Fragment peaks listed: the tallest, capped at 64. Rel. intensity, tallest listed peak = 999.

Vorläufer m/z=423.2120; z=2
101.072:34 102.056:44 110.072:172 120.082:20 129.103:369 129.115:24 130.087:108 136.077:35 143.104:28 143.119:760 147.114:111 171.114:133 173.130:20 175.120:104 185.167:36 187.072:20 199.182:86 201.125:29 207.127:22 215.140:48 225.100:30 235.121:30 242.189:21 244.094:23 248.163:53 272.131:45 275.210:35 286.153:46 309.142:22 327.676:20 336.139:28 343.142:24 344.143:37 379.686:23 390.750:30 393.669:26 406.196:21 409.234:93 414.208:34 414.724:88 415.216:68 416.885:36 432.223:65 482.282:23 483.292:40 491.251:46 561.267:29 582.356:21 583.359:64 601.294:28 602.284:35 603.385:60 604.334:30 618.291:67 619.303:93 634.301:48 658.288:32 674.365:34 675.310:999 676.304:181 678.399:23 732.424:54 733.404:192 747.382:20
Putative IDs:
* GIGGEQER (prob. 0.99)
Modifications: none
Chemical formula: C33H56N12O14
Theoretical neutral mass: 844.4039 Da
Matched intensity: 47%
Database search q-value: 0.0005
Protein: Peptidase S1C (DEACI_2844, A0A8S0WZU4)
Protein positions: 18-25
Species: Acididesulfobacillus acetoxydans
Neutral mass: 844.409 Da
Residues the ladder does not order: G1-I2, Q6-E7
Ion assignments: y1 (175.120), y3 (432.223), y4 (561.267), y5 (618.291), y6 (675.310), b2 (171.114), y2-H2O (286.153), y4-H2O++ (272.131), y6-NH3 (658.288), a2 (143.119), parent-H2O++ (414.208), internal-GE (187.072), internal-GGE (244.094), immonium Q (101.072), immonium E (102.056), immonium R (129.115)

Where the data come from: Origin (species): Acididesulfobacillus acetoxydans. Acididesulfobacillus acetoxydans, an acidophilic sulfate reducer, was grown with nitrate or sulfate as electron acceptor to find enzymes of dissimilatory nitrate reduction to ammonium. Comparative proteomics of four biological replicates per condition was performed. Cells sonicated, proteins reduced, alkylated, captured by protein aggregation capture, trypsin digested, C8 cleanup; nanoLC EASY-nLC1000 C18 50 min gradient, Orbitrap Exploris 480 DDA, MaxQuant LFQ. Recorded for this sample: strain: DSM 29876; material: cells; medium: anoxic basal medium with glycerol and yeast extract; time: mid-exponential phase; treatment: nitrate as electron acceptor (20 mM nitrate). Peptides were generated by digestion with trypsin. Tandem mass spectra were obtained on Orbitrap Exploris 480 by means of HCD fragmentation.